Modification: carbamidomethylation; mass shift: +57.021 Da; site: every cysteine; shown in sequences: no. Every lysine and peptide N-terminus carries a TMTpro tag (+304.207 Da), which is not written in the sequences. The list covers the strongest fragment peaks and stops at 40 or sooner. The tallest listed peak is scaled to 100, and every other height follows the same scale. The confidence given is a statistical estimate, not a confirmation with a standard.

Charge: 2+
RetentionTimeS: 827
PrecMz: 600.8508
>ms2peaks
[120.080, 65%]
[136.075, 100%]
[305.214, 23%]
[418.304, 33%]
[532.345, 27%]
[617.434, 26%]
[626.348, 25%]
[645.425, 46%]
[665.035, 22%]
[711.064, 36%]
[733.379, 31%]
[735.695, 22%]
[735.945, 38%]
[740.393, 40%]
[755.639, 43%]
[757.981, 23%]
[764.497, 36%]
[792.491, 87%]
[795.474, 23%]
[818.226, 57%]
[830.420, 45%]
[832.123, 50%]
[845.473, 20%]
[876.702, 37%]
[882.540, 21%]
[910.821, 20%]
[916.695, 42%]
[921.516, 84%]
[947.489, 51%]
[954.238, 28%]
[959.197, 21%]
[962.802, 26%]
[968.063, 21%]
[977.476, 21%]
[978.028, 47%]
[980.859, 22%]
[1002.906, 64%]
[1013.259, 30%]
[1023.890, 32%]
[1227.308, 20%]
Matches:
1) IGGLFIYN, probable
Modified residues: only the fixed ones; Formula: C52[13C]7H90N10[15N]2O14; Calculated mass: 1199.6875 Da; Mass error: -0.4 ppm; Intensity explained: 29%; Backbone bonds with an ion: 4 of 7; Protein match: AP-2 complex subunit mu (AP2M1, Q96CW1); Position in protein: 2-9; Precursor neutral mass: 1199.687 Da; Peptide ends: one end was not made by the enzyme; Order not fixed by the main ion series: I6-N8
Matched peaks: immonium F (120.080), immonium Y (136.075), intact tag (305.214), b_1 (418.304), b_3 (532.345), a_4 (617.434), b_4 (645.425), a_5 (764.497), b_5 (792.491)

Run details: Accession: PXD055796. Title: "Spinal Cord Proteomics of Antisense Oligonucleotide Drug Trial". This sample is of Homo sapiens origin. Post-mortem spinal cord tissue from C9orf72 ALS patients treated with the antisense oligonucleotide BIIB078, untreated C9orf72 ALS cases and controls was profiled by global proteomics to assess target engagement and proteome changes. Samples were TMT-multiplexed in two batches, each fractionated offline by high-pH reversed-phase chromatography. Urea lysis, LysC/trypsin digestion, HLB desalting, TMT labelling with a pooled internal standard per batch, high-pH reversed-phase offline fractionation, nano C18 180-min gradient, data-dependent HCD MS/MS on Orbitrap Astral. Experimental condition: run type: fraction series; material: spinal cord tissue; extract: high-pH reversed-phase peptide fraction; fraction: 24. The protease used was trypsin. Acquisition: HCD on Orbitrap Astral.